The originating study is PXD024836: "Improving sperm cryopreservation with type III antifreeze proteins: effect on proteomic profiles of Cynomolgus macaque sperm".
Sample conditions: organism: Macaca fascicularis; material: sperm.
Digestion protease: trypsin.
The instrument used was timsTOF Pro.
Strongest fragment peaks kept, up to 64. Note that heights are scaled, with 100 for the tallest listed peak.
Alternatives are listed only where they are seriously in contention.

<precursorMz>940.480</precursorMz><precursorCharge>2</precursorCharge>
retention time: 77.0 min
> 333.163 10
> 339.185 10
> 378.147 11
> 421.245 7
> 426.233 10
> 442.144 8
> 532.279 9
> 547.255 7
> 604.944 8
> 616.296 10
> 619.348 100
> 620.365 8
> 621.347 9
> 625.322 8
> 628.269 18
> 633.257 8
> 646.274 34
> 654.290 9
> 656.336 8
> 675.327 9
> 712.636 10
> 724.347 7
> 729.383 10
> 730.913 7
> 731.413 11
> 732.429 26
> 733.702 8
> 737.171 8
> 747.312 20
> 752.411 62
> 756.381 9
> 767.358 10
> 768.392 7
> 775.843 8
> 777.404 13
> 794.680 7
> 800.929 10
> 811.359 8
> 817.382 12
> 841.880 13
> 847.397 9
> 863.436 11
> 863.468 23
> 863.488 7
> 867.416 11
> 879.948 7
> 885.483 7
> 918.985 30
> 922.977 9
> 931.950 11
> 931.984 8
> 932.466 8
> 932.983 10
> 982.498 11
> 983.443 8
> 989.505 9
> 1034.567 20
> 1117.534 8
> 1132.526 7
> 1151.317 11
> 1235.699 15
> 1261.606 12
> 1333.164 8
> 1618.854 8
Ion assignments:
y(3): 421.245
y(5): 619.348
y(6): 732.429
y(7): 863.468
y(8): 1034.567
y(13)++: 752.411
b(6): 646.274
b(11): 1261.606
b(6)-H2O: 628.269
Shortlist:
1. DFNPTATVK[+43.0058]MLPTFVR (confidence 40%)